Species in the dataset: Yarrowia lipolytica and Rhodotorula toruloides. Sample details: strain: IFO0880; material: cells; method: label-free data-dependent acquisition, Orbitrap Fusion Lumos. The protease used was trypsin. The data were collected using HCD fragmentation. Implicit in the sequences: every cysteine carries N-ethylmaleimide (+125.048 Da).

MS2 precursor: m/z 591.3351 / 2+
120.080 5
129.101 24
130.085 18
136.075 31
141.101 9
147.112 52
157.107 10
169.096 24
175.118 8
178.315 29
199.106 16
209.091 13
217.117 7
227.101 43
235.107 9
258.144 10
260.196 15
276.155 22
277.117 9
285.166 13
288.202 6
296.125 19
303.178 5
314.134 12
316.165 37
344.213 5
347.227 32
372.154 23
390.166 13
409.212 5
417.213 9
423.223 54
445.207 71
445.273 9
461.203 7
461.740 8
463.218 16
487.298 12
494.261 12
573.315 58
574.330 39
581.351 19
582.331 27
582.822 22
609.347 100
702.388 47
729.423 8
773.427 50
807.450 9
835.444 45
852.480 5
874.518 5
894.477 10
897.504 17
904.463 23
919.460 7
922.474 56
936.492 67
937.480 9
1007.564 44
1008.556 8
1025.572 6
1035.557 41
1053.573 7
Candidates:
1. RQPAGVPESIK [99%]
Mods: none; Formula: C51H88N16O16; Calculated mass: 1180.6564 Da; Mass error: -0.7 ppm; Matched intensity: 54%; Cleavages seen: 7 of 10; Observed mass: 1180.656 Da
Peak identities: y1-18 at 129.101, y1-17 at 130.085, internal PA-28 at 141.101, y1 at 147.112, internal PA at 169.096, internal PE-28 at 199.106, internal PE-18 at 209.091, internal PE at 227.101, y2 at 260.196, b2 at 285.166, internal PES-18 at 296.125, internal PES at 314.134, y3 at 347.227, b8-18^2 at 409.212, b9^2 at 461.740, y5 at 573.315, a6 at 581.351, parent-18^2 at 582.331, parent-17^2 at 582.822, b6 at 609.347, y7 at 729.423, a8 at 807.450, b8 at 835.444, a9 at 894.477, y9 at 897.504, b9-18 at 904.463, b9 at 922.474, y10-18 at 1007.564, y10 at 1025.572, b10 at 1035.557